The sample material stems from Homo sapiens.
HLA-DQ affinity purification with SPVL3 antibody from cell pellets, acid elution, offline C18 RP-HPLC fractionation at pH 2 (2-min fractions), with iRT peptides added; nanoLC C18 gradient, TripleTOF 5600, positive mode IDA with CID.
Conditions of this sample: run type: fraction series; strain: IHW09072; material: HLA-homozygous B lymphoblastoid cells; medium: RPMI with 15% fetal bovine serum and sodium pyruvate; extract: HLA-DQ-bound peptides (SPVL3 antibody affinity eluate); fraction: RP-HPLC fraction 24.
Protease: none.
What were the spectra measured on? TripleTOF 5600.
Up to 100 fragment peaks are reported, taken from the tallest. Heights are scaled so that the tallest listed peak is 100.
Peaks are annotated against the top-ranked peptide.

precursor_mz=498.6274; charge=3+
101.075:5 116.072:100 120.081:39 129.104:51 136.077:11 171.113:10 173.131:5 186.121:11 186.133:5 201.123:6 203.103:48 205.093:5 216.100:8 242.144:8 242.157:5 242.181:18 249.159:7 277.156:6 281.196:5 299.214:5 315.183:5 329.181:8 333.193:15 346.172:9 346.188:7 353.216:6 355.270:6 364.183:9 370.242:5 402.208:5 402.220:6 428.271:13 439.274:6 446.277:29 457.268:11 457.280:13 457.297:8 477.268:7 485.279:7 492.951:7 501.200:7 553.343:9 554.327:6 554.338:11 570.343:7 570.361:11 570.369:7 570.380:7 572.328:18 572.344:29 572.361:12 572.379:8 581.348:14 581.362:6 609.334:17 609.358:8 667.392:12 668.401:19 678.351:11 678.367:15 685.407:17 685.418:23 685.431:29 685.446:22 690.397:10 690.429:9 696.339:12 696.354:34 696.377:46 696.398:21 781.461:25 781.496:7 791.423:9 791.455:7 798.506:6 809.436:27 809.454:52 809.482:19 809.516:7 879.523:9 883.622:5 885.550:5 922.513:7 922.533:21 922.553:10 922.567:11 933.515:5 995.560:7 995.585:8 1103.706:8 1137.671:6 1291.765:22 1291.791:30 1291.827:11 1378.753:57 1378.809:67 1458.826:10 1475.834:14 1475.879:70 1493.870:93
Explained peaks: y1 116.072, y2 203.103, y5 572.344, y6 685.418, y7 798.506, y8 885.550, y10(2+) 581.348, b2 205.093, b3 333.193, b4 446.277, b5 609.334, b6 696.377, b7 809.454, b8 922.533, b11 1291.765, b12 1378.809, y5-H2O 554.327, y6-H2O 667.392, y6-NH3 668.401, y7-NH3 781.496, b3-H2O 315.183, b4-H2O 428.271, b6-H2O 678.367, b7-H2O 791.455, a7 781.461, precursor-NH3(3+) 492.951, precursor 1493.870, internal IQS 329.181, internal LYS-H2O 346.172, internal ILK 355.270, internal LYS 364.183, internal KIQ 370.242, internal KIQS 457.280, internal LYSI 477.268, F immonium 120.081, Y immonium 136.077
Peptide candidates:
- FGKLYSILKIQSP - high, 99%
Modifications: none
Formula: C72H116N16O18
Mass error: -3.3 ppm
Explained intensity: 50%
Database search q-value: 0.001
From protein: Apolipoprotein B-100 (APOB, P04114)
Organism: Homo sapiens
Observed mass: 1492.860 Da